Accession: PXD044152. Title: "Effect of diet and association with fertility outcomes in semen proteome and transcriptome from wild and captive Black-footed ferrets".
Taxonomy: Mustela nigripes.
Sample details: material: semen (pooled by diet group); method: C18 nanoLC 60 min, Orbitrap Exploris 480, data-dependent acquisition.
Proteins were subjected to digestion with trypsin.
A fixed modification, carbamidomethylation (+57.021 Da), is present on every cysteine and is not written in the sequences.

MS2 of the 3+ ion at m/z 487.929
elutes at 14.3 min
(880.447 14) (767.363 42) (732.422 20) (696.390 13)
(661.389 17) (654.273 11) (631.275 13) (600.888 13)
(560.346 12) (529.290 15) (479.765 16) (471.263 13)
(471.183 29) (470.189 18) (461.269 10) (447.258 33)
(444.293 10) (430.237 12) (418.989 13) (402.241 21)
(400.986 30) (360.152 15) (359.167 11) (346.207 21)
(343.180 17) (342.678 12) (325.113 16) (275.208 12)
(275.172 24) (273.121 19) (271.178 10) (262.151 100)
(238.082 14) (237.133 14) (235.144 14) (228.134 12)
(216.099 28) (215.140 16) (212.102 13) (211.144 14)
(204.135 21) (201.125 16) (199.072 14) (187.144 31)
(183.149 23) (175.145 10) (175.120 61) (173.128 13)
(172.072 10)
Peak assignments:
- y2 +GK, 204.135
- y3 +A, 275.172
- y4 +A, 346.207
- y5 +T, 447.258
- y6 +L, 560.346
- y7 +T, 661.389
- y8 +A, 732.422
- b5, 631.275
- y5-NH3, 430.237
- y11-NH3^2+, 529.290
Plausible peptides:
  QMKNEVATLTAAGK: almost certain
PTMs: none
Theoretical neutral mass: 1460.7657 Da
Bond coverage: 8 of 13
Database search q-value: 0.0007
Observed mass: 1460.765 Da
Residues whose order the peaks leave open: Q1-E5, G13-K14